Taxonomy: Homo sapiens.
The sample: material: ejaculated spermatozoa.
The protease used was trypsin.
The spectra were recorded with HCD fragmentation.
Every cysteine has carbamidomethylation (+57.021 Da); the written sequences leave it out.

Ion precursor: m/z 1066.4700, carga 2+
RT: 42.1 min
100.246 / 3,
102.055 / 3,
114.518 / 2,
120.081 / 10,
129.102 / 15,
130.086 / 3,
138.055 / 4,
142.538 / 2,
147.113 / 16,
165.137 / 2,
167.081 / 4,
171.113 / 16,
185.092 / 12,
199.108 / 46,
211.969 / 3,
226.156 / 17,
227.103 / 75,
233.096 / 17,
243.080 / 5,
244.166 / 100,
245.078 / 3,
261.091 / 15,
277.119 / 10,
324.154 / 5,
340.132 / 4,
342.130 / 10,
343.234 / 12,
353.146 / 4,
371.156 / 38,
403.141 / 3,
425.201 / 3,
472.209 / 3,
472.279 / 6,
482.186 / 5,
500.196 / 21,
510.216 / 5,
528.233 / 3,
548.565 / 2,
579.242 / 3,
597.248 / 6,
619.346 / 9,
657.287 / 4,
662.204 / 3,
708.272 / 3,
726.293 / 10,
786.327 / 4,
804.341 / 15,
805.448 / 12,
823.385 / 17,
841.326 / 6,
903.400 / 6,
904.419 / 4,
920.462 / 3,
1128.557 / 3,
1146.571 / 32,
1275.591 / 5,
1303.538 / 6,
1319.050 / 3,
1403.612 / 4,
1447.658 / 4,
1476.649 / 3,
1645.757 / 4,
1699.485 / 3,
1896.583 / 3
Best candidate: EMPEPTGDEPEDSVFEVPK - 99%
Mods: none
Elemental formula: C92H138N20O36S
Precursor error: -2.3 ppm
Bond coverage: 10 of 18
Protein: Dynein axonemal heavy chain 8 (DNAH8, Q96JB1)
Organism: Homo sapiens
Measured neutral mass: 2130.925 Da
Identified fragments: 102.06 (a1), 120.08 (imm(F)), 129.10 (y1-H2O), 130.09 (y1-NH3), 147.11 (y1), 171.11 (int(PT-CO)), 199.11 (int(PT)), 226.16 (y2-H2O), 227.10 (int(PE)), 233.10 (a2), 243.08 (b2-H2O), 244.17 (y2), 245.08 (int(DE)), 261.09 (b2), 277.12 (int(FE)), 324.15 (int(PEP)), 340.13 (b3-H2O), 342.13 (int(DEP)), 343.23 (y3), 371.16 (int(PTGD)), 425.20 (int(PEPT)), 472.28 (y4), 500.20 (int(PTGDE)), 528.23 (int(PEDSV)), 597.25 (int(PEPTGD)), 619.35 (y5), 805.45 (y7), 823.39 (y15²⁺), 1128.56 (y10-H2O), 1146.57 (y10), 1447.66 (y13), 1645.76 (y15)